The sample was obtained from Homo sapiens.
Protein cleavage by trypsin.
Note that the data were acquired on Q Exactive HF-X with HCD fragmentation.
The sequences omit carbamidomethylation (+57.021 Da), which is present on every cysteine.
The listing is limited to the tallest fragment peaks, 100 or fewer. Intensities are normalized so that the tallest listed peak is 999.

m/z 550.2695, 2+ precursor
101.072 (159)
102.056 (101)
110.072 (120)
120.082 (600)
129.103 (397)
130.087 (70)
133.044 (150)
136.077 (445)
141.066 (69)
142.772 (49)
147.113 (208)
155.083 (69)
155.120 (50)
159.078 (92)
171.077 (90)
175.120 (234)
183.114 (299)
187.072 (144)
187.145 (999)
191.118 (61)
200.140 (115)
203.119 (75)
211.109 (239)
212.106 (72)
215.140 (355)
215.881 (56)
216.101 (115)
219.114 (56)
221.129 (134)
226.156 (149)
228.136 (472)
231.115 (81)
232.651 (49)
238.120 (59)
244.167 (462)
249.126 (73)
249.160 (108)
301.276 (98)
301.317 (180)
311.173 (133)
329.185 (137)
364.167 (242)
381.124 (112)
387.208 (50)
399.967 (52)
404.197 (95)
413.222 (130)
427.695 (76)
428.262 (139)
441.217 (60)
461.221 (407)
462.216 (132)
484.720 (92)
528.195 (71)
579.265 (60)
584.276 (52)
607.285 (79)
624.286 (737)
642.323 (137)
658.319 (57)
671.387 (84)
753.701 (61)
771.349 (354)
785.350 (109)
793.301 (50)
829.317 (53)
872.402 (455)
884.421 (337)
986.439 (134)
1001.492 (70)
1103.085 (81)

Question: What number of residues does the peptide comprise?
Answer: 9 residues in total.

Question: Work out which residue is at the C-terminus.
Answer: The residue is lysine (K).

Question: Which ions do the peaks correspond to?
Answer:
mz,ion
120.082,imm F
129.103,y1-H2O
130.087,y1-NH3
133.044,imm C(cam)
136.077,imm Y
147.113,y1
200.140,a2
211.109,b2-NH3
216.101,internal-NT
221.129,internal-TF-CO
226.156,y2-H2O
228.136,b2
231.115,y4++
244.167,y2
249.126,internal-TF
311.173,b3-H2O
329.185,b3
381.124,internal-YGC
404.197,y3
427.695,y7-H2O++
461.221,y4
484.720,y8-H2O++
528.195,internal-FYGC
624.286,y5
771.349,y6
872.402,y7
986.439,y8

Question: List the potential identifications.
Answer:
  LNTFYGCPK (very strong, 99%)

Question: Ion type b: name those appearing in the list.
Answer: b2 and b3.

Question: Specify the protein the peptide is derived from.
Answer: 72 kDa type IV collagenase (MMP2, P08253), residues 54 to 62.